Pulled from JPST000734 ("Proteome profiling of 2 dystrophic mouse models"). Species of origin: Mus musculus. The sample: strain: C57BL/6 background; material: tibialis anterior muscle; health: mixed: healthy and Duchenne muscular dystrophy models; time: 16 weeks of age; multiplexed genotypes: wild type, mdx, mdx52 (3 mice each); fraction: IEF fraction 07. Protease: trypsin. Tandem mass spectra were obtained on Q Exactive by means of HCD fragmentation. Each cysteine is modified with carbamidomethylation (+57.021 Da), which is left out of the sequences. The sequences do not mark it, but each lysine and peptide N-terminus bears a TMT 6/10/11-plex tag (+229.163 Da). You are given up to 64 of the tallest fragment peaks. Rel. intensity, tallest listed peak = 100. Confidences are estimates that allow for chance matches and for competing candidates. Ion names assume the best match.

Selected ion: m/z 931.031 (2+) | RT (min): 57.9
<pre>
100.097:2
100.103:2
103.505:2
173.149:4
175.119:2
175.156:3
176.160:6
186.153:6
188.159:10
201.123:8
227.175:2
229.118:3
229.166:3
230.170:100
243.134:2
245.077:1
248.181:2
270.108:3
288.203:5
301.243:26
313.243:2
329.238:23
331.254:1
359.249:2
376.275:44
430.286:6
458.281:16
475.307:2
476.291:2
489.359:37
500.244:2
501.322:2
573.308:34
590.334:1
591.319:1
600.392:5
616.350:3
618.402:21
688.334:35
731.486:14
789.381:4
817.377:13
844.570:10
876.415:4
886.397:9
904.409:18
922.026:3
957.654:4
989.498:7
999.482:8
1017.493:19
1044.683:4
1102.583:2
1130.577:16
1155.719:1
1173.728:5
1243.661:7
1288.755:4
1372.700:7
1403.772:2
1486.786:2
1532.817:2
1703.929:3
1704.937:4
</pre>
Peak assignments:
whole tag	230.170
y1	376.275
y2	489.359
b4	688.334
b3	573.308
a1	301.243
b1	329.238
y3	618.402
b7	1017.493
b6	904.409
b2	458.281
b8	1130.577
y4	731.486
b5	817.377
y5	844.570
b6-H2O	886.397
b7-H2O	999.482
internal SL	201.123
a7	989.498
b10	1372.700
b9	1243.661
a2	430.286
y8	1173.728
y3-H2O	600.392
y7	1044.683
a6	876.415
a5	789.381
y9	1288.755
y6	957.654
precursor-H2O 2+	922.026
y11	1532.817
a8	1102.583
internal LL	227.175
internal LE	243.134
y10	1403.772
y1-NH3	359.249
internal ED	245.077
y8-H2O	1155.719
Suggested sequence: VEDDESLLLELK
Confidence: 0.99
Other possibilities: none close
PTMs: only the fixed ones
Chemical formula: C77[13C]8H143N15[15N]2O28
Monoisotopic mass: 1860.0498 Da
Explained intensity: 87%
Backbone bonds with an ion: 11 of 11
Order not shown by the fragments: none